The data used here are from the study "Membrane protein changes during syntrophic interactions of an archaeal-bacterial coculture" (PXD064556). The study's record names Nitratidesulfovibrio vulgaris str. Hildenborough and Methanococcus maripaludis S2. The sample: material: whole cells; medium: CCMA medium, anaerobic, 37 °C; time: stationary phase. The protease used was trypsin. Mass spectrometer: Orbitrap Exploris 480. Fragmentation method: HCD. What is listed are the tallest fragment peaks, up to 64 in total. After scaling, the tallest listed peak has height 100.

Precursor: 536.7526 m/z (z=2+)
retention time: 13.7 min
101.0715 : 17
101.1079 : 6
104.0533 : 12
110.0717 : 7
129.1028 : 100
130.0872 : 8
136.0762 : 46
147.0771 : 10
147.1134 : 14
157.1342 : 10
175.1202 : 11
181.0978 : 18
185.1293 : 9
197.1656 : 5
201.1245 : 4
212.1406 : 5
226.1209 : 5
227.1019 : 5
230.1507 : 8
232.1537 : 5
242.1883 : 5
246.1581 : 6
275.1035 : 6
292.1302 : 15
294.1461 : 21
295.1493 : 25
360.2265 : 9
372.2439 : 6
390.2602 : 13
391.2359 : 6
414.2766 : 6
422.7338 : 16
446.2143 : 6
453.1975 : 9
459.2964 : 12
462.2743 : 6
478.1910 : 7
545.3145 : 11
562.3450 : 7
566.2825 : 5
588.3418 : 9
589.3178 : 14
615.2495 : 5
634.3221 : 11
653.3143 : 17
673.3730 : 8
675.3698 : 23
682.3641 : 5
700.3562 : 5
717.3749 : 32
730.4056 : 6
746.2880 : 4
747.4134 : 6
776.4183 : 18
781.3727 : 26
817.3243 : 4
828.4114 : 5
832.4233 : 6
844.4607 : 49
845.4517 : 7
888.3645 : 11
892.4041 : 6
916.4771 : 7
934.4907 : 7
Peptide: YQQSIMM[Oxidation]R
Assignment confidence: 55%
Other candidates: YQQSIM[Oxidation]MR - 45%
Source protein: Uncharacterized protein (DVU_1005, Q72DC4); Residues: 312-319; Precursor neutral mass: 1071.491 Da
Labelled peaks under the best match: 136.0762 is imm. Y, 717.3749 is y6-CH4SO, 781.3727 is y6, 101.0715 is imm. Q, 653.3143 is y5, 292.1302 is b2, 589.3178 is y5-CH4SO, 104.0533 is imm. M, 175.1202 is y1, 453.1975 is y3, 446.2143 is y7-H2O²⁺, 275.1035 is b2-NH3, 892.4041 is y7-NH3, 566.2825 is y4
Likely interfering peptide: KIATMQGTTSEVNVK/3 at m/z 536.29, with 147.1134 is y1, 242.1883 is b2, 360.2265 is y3, 414.2766 is b4, 459.2964 is y4, 545.3145 is b5, 588.3418 is y5, 673.3730 is b6, 675.3698 is y6, 776.4183 is y7, 934.4907 is y9